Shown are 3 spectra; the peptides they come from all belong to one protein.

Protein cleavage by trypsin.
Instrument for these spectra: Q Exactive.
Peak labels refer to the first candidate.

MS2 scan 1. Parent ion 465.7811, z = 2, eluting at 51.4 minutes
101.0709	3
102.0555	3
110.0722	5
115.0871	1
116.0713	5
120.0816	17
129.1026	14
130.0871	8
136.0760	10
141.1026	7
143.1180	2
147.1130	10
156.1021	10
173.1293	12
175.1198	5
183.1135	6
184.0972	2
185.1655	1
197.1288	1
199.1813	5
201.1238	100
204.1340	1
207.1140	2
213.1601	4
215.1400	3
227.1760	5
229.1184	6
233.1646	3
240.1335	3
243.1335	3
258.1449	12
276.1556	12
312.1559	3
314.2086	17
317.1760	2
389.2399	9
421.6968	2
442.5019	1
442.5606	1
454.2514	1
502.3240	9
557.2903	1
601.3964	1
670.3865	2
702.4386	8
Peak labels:
  147.11 y1 +K
  276.16 y2 +E
  389.24 y3 +I
  502.32 y4 +L
  601.40 y5 +V
  702.44 y6 +T
  229.12 b2 +DI
  129.10 y1-H2O
  130.09 y1-NH3
  258.14 y2-H2O
  312.16 b3-H2O
  201.12 a2
  185.17 internal-VL-CO
  197.13 internal-IT-H2O
  199.18 internal-LI-CO
  213.16 internal-VL
  215.14 internal-IT
  227.18 internal-LI
  243.13 internal-IE
  314.21 internal-ITV
  102.06 E immonium
Proposed peptide: DITVLIEK
ID confidence: confident

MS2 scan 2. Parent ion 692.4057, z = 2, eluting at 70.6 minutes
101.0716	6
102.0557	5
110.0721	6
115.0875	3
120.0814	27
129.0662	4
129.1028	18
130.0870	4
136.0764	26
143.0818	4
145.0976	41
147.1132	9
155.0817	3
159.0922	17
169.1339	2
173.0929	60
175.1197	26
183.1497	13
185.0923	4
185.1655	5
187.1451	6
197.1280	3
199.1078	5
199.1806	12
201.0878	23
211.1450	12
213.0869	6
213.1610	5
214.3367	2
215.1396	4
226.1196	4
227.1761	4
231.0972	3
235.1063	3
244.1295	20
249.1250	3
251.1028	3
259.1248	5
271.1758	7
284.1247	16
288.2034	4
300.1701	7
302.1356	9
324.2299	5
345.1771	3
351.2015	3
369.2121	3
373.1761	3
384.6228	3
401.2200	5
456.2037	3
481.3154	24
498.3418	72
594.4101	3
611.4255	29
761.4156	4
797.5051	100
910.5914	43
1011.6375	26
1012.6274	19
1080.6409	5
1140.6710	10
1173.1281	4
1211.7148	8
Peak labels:
  175.12 y1 +R
  288.20 y2 +I
  498.34 y4 +PI
  611.43 y5 +L
  797.51 y6 +W
  910.59 y7 +L
  1011.64 y8 +T
  1140.67 y9 +E
  1211.71 y10 +A
  173.09 b2 +TA
  244.13 b3 +A
  373.18 b4 +E
  271.18 y2-NH3
  481.32 y4-NH3
  155.08 b2-H2O
  226.12 b3-H2O
  145.10 a2
  345.18 a4
  115.09 internal-AA-CO
  143.08 internal-AA
  183.15 internal-LP-CO
  187.15 internal-TL-CO
  197.13 internal-TL-H2O
  199.18 internal-II-CO
  201.09 internal-AE
  211.15 internal-LP
  213.09 internal-ET-H2O
  215.14 internal-TL
  227.18 internal-II
  231.10 internal-ET
  284.12 internal-AET-H2O
  300.17 internal-LW
  302.14 internal-AET
  324.23 internal-LPI
  401.22 internal-TLW
  102.06 E immonium
  159.09 W immonium
Proposed peptide: TAAETLWLPIIR
ID confidence: confident

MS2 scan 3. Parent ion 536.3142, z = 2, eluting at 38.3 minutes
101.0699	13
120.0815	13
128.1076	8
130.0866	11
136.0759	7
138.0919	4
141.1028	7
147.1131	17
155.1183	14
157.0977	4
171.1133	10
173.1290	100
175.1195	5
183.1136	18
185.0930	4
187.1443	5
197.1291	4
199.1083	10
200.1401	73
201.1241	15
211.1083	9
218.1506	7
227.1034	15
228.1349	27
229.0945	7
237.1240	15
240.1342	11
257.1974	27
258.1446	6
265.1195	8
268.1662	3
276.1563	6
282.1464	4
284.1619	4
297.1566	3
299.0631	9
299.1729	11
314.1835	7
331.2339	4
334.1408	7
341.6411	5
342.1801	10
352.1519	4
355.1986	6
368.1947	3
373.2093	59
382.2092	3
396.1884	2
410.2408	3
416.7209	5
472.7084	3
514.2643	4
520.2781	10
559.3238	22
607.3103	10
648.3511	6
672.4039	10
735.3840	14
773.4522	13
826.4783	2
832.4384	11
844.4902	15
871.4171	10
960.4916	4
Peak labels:
  147.11 y1 +K
  218.15 y2 +A
  331.23 y3 +I
  559.32 y6 +GGN
  672.40 y7 +I
  773.45 y8 +T
  844.49 y9 +A
  228.13 b2 +NL
  299.17 b3 +A
  130.09 y1-NH3
  201.12 y2-NH3
  826.48 y9-H2O
  211.11 b2-NH3
  282.15 b3-NH3
  382.21 b4-H2O
  200.14 a2
  229.09 internal-GGN
  342.18 internal-IGGN
Proposed peptide: NLATIGGNIAK
ID confidence: confident
Probably mixed in: TVTYSFPEK, charge 2, m/z 536.27; its peaks: y2 276.16, y3 373.21, y4 520.28, y5 607.31, y7 871.42

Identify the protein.
FAD binding domain in molybdopterin dehydrogenase (FUT82_16250, A0A0B7H284, Treponema phagedenis).

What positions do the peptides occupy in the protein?
NLATIGGNIAK (109-119), TAAETLWLPIIR (141-152), DITVLIEK (242-249).

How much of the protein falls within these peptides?
Residue count: 31 covered of 280 total (11%).